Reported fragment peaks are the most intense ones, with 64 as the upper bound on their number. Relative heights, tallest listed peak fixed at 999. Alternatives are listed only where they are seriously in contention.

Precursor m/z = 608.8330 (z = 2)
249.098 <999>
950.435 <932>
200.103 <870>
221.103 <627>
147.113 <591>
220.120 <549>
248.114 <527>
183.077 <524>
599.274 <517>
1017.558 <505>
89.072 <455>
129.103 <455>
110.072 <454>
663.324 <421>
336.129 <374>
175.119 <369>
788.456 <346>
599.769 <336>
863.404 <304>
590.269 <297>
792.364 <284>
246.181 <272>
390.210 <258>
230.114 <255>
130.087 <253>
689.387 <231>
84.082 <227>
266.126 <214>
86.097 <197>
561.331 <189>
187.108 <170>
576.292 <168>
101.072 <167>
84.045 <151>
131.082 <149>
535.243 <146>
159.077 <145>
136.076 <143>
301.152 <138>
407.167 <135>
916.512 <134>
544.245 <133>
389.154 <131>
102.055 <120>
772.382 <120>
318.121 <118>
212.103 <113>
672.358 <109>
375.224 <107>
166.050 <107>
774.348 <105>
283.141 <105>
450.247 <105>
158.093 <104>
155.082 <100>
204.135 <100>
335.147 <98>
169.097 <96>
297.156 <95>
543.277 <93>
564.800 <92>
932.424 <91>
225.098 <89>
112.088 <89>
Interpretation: AQTQVQK[Carboxymethyl]EVK (75%)
Explained peaks: imm E-18 = 84.045; imm K-17 = 84.082; imm Q = 101.072; imm E = 102.055; y1-18 = 129.103; y1-17 = 130.087; y1 = 147.113; b2-17 = 183.077; b2 = 200.103; y2 = 246.181; b3-18 = 283.141; b3 = 301.152; y3 = 375.224; y7-17^2 = 450.247; internal VQK[Carboxymethyl]E = 543.277; y4 = 561.331; y9-17^2 = 564.800; y5-17 = 672.358; y5 = 689.387; y6 = 788.456; y7 = 916.512; y8 = 1017.558

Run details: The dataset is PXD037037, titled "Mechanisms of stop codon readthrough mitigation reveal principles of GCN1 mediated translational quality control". The study's record names Caenorhabditis elegans and Homo sapiens. The proteins underwent trypsin digestion. Precursors were fragmented using HCD; instrument: Q Exactive HF.